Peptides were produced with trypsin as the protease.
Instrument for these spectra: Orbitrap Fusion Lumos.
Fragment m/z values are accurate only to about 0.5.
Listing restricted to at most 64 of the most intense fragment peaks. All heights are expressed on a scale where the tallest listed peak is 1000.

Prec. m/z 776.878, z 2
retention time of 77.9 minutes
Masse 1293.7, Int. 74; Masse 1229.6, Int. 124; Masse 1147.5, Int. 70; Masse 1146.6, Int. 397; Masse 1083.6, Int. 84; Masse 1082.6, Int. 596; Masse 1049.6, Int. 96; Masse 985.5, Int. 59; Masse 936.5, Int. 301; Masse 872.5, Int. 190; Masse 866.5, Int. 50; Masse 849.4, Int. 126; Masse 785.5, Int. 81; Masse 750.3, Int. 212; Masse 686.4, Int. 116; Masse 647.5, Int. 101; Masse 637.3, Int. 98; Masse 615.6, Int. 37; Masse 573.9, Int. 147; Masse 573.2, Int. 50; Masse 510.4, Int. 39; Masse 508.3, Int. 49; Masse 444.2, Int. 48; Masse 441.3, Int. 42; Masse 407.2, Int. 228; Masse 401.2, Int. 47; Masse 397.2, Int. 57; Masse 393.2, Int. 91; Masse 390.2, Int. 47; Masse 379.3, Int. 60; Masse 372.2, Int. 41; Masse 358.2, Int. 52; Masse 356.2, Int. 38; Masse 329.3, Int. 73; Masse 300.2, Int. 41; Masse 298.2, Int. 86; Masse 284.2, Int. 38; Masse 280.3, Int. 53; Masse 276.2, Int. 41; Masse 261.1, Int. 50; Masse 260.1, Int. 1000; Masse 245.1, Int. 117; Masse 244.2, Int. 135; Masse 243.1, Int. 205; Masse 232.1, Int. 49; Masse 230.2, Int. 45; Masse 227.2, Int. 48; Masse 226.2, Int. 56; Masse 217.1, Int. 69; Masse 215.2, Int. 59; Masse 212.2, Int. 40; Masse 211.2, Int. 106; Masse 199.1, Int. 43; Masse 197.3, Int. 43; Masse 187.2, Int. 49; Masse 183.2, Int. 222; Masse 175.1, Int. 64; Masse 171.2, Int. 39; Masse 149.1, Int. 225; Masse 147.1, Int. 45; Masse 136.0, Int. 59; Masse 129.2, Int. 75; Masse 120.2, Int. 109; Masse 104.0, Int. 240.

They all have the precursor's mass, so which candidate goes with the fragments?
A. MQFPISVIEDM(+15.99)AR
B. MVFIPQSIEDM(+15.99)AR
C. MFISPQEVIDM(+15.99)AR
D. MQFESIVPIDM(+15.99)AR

Candidate A. b and y ions matched to peaks: 14 for A, 5 for B, 4 for C and 9 for D.

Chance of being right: 99%
Ion assignments:
y1 175.1
y3 393.2
y4 508.3
y5 637.3
y6 750.3
y7 849.4
y8 936.5
y9 1049.6
y10 1146.6
y10++ 573.9
y11 1293.7
y11++ 647.5
b2 260.1
b3 407.2
b2-NH3 243.1
b3-NH3 390.2
b6-H2O 686.4
b7-H2O 785.5
a2 232.1
a3 379.3
imm. F 120.2
y10 isotope 1147.5